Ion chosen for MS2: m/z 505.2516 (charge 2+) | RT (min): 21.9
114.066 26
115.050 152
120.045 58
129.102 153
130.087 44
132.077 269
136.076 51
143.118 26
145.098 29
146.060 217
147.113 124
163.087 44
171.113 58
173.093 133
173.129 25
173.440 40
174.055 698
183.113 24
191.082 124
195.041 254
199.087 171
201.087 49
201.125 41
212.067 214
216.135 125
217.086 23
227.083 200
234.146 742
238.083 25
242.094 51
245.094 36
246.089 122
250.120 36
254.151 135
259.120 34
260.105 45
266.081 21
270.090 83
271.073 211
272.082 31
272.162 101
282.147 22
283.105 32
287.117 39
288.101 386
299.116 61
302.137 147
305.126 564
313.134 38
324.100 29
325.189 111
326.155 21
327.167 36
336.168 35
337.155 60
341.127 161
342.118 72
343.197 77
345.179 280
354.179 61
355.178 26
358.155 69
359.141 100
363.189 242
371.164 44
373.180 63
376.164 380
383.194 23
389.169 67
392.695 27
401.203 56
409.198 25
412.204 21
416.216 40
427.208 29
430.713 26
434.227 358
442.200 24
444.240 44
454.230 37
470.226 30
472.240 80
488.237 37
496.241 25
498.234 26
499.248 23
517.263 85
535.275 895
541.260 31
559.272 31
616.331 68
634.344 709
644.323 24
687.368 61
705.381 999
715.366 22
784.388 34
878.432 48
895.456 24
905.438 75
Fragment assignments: 147.113 [y1 +K]; 234.146 [y2 +S]; 363.189 [y3 +E]; 434.227 [y4 +A]; 535.275 [y5 +T]; 634.344 [y6 +V]; 705.381 [y7 +A]; 895.456 [y8 +W[Trp->Kynurenin]]; 305.126 [b2 +NW[Trp->Kynurenin]]; 376.164 [b3 +A]; 129.102 [y1-H2O]; 130.087 [y1-NH3]; 216.135 [y2-H2O]; 345.179 [y3-H2O]; 416.216 [y4-H2O]; 517.263 [y5-H2O]; 616.331 [y6-H2O]; 687.368 [y7-H2O]; 878.432 [y8-NH3]; 287.117 [b2-H2O]; 288.101 [b2-NH3]; 358.155 [b3-H2O]; 359.141 [b3-NH3]; 143.118 [internal AV-CO]; 145.098 [internal TA-CO]; 171.113 [internal AV]; 173.093 [internal TA]; 173.129 [internal VT-CO]; 183.113 [internal VT-H2O]; 201.087 [internal AE]; 201.125 [internal VT]; 254.151 [internal AVT-H2O]; 272.162 [internal AVT]; 302.137 [internal TAE]; 343.197 [internal AVTA]; 389.169 [internal TAES]; 401.203 [internal VTAE]
Leading candidate: NW[Trp->Kynurenin]AVTAESK, 90%
Mass error: +1.0 ppm
Share of listed intensity explained: 61%
Backbone bonds with an ion: 8 of 8
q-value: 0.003
From protein: Major outer membrane protein (HMPREF0397_1003, D5RCR8)
Residues: 342-350
Organism: Fusobacterium nucleatum
Observed mass: 1008.489 Da
Stretches of unproven order: none

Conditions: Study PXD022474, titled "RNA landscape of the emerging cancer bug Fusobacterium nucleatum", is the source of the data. The sample was sourced from Fusobacterium nucleatum subsp. nucleatum ATCC 23726. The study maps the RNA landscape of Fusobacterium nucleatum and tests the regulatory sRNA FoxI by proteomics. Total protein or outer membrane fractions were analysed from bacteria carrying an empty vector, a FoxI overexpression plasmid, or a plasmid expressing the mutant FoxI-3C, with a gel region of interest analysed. Recorded for this sample: strain: ATCC 23726. Protease for the digest: trypsin. Setup: Orbitrap Fusion, HCD.